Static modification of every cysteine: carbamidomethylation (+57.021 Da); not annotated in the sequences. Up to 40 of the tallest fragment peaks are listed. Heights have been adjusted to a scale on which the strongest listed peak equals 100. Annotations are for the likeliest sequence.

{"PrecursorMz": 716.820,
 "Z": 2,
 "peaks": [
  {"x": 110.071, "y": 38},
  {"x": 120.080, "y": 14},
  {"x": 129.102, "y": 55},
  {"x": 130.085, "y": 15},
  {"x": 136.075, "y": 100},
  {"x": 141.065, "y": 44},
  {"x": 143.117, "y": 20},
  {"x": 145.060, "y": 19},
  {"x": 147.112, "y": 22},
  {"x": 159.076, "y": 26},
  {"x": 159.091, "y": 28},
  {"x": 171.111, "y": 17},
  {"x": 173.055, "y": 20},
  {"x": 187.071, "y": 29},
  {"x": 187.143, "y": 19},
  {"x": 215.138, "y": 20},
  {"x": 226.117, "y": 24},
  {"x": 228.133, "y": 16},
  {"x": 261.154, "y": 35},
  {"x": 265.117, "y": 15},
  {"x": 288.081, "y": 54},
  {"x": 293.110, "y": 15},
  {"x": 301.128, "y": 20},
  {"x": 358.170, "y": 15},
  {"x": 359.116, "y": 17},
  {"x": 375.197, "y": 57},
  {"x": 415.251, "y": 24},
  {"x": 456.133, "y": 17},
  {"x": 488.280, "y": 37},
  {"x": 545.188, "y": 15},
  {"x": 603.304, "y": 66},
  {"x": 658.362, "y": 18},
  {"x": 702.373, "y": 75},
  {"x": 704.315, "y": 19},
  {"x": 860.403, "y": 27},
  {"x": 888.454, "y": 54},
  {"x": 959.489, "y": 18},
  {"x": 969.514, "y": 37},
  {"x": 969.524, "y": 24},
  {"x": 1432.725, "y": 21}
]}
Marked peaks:
y1+ +K: 147.112
y2+ +N: 261.154
y3+ +N: 375.197
y4+ +I: 488.280
y5+ +D: 603.304
y6+ +V: 702.373
y7+ +W: 888.454
y8+ +A: 959.489
b2+ +AD: 187.071
b4+ +N[Deamidated]G: 359.116
y1-H2O+: 129.102
y1-NH3+: 130.085
y3-NH3+: 358.170
b5-H2O+: 456.133
a2+: 159.076
internal N[Deamidated]G-CO: 145.060
internal N[Deamidated]G: 173.055
internal IN: 228.133
internal DN[Deamidated]G: 288.081
imm W: 159.091
Best candidate: ADN[Deamidated]GDAWVDINNK
ID confidence: 0.95
Mods: deamidation on N3 | Intensity explained: 56% | Cleavages seen: 10 of 12 | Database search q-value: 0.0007 | Precursor neutral mass: 1431.625 Da

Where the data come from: Proteins were proteolysed with trypsin. These spectra were measured on Q Exactive. Where isotope peaks gave a fragment's charge, it was converted to its singly charged m/z.